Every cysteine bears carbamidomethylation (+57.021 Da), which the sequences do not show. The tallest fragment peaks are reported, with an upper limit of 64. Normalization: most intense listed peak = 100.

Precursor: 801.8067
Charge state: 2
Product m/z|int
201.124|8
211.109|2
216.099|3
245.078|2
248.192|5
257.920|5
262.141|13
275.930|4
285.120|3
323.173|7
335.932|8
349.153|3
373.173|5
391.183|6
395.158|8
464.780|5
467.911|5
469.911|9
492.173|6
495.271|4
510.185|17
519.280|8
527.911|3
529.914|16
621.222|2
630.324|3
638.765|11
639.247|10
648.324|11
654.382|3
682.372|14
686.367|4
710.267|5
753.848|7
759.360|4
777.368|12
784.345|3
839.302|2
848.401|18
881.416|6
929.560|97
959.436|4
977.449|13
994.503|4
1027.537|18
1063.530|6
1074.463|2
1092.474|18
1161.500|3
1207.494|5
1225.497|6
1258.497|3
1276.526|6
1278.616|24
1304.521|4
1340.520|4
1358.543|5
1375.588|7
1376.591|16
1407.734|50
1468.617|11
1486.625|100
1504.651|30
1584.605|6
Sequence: EVS[+79.9663]DDEAEEKEDK [almost certain]
Chemical formula: C60H96N15O34P; Calculated monoisotopic mass: 1601.5982 Da; Matched intensity: 22%; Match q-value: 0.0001; From protein: Heat shock protein HSP 90-alpha (HSP90AA1, P07900); Residues: 229-241; Protein's organism: Homo sapiens; Neutral mass: 1601.599 Da
Ion assignments: 848.401 -> y7+; 1092.474 -> y9+; 977.449 -> y8+; 262.141 -> y2+; 777.368 -> y6+; 638.765 -> y11-H3PO4++; 648.324 -> y5+; 519.280 -> y4+; 201.124 -> a2+; 1375.588 -> y12-H3PO4+; 1276.526 -> y11-H3PO4+; 391.183 -> y3+; 1207.494 -> y10+; 373.173 -> y3-H2O+; 1358.543 -> b12-H3PO4+; 959.436 -> y8-H2O+; 759.360 -> y6-H2O+; 211.109 -> b2-H2O+; 1074.463 -> y9-H2O+

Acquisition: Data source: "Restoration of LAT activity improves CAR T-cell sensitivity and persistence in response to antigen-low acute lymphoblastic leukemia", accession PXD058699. Source species: Homo sapiens. Cleavage enzyme: trypsin. MS used: Q Exactive HF-X. Fragment peaks have been charge-reduced to 1+ wherever their charge could be determined.